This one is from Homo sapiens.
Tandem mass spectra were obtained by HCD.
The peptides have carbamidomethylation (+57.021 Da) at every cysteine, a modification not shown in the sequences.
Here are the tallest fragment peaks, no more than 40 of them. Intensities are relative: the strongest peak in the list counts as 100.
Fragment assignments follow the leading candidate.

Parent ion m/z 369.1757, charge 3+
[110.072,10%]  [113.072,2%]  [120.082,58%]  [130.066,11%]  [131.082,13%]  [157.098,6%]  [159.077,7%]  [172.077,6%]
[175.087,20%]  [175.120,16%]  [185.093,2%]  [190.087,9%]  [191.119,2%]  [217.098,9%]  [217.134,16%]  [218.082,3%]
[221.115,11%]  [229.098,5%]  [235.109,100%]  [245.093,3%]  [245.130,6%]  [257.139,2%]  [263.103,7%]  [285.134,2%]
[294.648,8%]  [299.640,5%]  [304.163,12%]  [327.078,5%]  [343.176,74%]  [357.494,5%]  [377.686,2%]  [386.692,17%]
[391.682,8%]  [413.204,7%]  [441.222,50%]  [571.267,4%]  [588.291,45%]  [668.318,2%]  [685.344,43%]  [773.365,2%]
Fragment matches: H immonium 110.072 | F immonium 120.082 | int AS-CO 131.082 | int SP-CO 157.098 | int AS 159.077 | y1 175.120 | int SP 185.093 | int PF-CO 217.134 | y3++ 221.115 | a2 235.109 | b2-H2O 245.093 | int PF 245.130 | int FH-CO 257.139 | b2 263.103 | int FH 285.134 | y4++ 294.648 | y2 304.163 | y5++ 343.176 | y6-H2O++ 377.686 | y6++ 386.692 | y7-H2O++ 413.204 | y3 441.222 | y4-NH3 571.267 | y4 588.291 | y5-NH3 668.318 | y5 685.344
Candidate sequences:
* DFASPFHER, probability 99%
Matched intensity: 85% | Bonds covered: 7 of 8 | Protein match: Regulator of cell cycle RGCC (RGCC, Q9H4X1) | Protein's organism: Homo sapiens | Neutral mass: 1104.505 Da | Residues whose order the peaks leave open: D1-F2